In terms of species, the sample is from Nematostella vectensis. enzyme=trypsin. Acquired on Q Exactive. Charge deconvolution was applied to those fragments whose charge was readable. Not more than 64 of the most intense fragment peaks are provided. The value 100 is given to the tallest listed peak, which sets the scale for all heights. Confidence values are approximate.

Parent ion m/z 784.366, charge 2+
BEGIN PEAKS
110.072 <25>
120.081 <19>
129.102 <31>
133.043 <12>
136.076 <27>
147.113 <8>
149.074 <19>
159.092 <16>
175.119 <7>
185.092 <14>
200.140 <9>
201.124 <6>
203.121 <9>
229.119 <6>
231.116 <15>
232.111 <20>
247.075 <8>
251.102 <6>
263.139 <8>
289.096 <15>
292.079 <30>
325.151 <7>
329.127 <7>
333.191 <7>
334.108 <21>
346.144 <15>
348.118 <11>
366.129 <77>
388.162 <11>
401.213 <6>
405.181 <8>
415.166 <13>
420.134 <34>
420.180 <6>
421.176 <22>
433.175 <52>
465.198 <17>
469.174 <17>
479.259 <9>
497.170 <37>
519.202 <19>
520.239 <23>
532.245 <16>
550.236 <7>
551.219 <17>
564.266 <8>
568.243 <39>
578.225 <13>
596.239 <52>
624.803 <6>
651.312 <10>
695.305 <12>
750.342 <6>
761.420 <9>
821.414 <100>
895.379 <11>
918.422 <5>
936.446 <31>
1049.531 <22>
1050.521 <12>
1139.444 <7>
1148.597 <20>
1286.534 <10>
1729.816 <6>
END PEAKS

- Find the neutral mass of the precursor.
  1566.717 Da, where the mass equals 2 times (m/z − 1.00728).

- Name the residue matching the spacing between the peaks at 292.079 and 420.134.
  Here the gap is 128.055, a match for glutamine (Q) with its residue mass of 128.059.

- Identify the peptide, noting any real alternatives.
  * MC[+57.0215]QVIDPSGTGQFK [very strong, 99%]

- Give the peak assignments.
  120.081 immonium F, 129.102 y1-H2O, 133.043 immonium C(cam), 147.113 y1, 292.079 b2, 388.162 int C[+57.0215]QV, 420.134 b3, 479.259 y4, 519.202 b4, 821.414 y8, 918.422 y9-H2O, 936.446 y9, 1049.531 y10, 1148.597 y11

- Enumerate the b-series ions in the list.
  b2, b3 and b4.

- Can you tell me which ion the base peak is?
  The peak at m/z 821.414 belongs to y8, i.e. the last 8 residues (PSGTGQFK), charge 1+.

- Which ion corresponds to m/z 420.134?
  That's b3 at m/z 420.134, in other words the first 3 residues (MCQ), charge 1+.

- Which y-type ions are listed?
  y1, y4, y8, y9, y10 and y11.